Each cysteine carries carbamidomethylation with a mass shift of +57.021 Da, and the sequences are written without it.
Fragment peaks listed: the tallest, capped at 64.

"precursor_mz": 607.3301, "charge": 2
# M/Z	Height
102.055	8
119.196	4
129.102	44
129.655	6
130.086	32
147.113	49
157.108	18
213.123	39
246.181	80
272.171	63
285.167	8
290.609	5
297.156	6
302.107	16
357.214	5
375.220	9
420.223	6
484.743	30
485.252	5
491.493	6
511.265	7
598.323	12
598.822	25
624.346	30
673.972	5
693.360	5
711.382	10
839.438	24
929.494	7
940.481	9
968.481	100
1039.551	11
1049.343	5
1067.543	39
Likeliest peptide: RQPELSQEVK, 99%
Modified residues: none | Calculated monoisotopic mass: 1212.6463 Da | Precursor error: -0.5 ppm | Explained intensity: 75% | Bonds covered: 7 of 9 | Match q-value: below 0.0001 | Order taken from the database: R1-Q2, P3-E4
Ion assignments:
102.055	imm E
129.102	y1-H2O
130.086	y1-NH3
147.113	y1
246.181	y2
285.167	b2
357.214	y3-H2O
375.220	y3
420.223	b7²⁺
484.743	b8²⁺
511.265	b4
598.323	prec-H2O²⁺
598.822	prec-NH3²⁺
624.346	b5
711.382	b6
839.438	b7
929.494	y8
940.481	a8
968.481	b8
1039.551	y9-H2O
1067.543	b9

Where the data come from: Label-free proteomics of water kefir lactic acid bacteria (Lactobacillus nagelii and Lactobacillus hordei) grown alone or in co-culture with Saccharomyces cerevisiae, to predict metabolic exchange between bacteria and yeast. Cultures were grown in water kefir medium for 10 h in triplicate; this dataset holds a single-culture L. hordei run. Conditions of this sample: organism: Liquorilactobacillus hordei; strain: TMW 1.1822; material: whole culture cells; treatment: none (single culture); time: 10 hour; medium: water kefir medium. The enzyme used for digestion was trypsin. The peptide ions were fragmented by HCD; the mass spectrometer was Q Exactive HF.